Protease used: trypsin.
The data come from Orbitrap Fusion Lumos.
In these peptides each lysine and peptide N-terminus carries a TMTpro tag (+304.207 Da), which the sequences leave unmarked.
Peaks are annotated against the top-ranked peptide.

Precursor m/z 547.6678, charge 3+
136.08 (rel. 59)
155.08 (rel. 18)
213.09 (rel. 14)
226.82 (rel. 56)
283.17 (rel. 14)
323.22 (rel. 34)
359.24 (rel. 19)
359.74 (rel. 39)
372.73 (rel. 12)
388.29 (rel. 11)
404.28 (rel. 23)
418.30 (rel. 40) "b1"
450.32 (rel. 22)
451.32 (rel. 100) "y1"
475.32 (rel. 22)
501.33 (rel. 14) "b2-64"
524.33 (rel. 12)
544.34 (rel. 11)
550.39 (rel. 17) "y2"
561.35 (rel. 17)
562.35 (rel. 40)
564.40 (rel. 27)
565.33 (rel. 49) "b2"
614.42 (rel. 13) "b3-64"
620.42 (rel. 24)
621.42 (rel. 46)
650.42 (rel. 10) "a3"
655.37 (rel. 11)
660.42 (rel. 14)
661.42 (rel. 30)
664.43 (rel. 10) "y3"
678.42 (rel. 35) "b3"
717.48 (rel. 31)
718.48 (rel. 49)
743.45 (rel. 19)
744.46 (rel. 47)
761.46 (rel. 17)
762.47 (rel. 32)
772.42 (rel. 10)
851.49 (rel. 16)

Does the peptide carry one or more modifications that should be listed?
The answer is yes: oxidation on M2.

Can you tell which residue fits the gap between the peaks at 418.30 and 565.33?
Gap of 147.03 observed, consistent with residue mass 147.04 for methionine (M) with oxidation.

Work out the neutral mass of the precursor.
It is 1639.982 Da, since (m/z − 1.00728) × 3 gives that value.

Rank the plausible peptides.
IM(+15.99)IPTTNVK
Estimated probability: 99%

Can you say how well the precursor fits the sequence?
Compared with the calculated m/z (547.6682), the error amounts to -0.8 ppm.

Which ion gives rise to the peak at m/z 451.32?
Identity of m/z 451.32: y1 - the last residue (K), charge 1+.

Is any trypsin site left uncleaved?
None present.

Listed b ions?
b1, b2 and b3.